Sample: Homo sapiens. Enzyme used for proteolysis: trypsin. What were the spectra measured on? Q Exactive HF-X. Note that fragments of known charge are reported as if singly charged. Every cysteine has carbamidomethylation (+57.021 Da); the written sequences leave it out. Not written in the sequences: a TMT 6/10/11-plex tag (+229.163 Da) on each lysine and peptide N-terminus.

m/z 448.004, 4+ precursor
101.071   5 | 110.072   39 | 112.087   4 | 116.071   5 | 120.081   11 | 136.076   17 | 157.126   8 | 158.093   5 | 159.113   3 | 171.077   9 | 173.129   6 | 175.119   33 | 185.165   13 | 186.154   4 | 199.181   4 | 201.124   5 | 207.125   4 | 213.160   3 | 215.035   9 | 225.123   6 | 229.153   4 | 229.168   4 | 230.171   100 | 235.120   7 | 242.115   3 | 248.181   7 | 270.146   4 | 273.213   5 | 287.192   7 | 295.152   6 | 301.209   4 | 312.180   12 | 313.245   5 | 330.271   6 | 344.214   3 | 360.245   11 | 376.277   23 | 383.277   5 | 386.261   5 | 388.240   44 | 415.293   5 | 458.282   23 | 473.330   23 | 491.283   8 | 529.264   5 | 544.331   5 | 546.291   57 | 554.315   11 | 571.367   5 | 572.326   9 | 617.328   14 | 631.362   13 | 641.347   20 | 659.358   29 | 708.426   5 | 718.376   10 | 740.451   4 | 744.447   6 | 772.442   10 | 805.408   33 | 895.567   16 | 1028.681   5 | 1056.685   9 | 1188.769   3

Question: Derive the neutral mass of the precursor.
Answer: 1787.987 Da, i.e. (m/z − 1.00728) × 4.

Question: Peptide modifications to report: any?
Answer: Negative.

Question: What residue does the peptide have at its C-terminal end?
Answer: That is arginine (R).

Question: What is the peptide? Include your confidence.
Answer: GTPSSLLVSTAPHHR, almost certain

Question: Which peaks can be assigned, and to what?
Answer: 175.119 is y1+ | 312.180 is y2+ | 225.123 is y3++ | 546.291 is y4+ | 617.328 is y5+ | 718.376 is y6+ | 805.408 is y7+ | 287.192 is b1+ | 388.240 is b2+ | 572.326 is b4+ | 659.358 is b5+ | 772.442 is b6+ | 158.093 is y1-NH3+ | 295.152 is y2-NH3+ | 529.264 is y4-NH3+ | 554.315 is b4-H2O+ | 641.347 is b5-H2O+ | 360.245 is a2+ | 544.331 is a4+ | 631.362 is a5+ | 744.447 is a6+ | 173.129 is int SL-CO | 185.165 is int LV-CO | 201.124 is int SL | 207.125 is int PH-CO | 213.160 is int LV | 235.120 is int PH | 270.146 is int TAP | 110.072 is immonium H | 112.087 is immonium R-NH3 | 230.171 is tag ion

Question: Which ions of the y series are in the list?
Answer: y1, y2, y3, y4, y5, y6 and y7.

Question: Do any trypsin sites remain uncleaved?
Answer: None.

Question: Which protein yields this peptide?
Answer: Myotubularin-related protein 5 (SBF1, O95248), residues 1693 to 1707.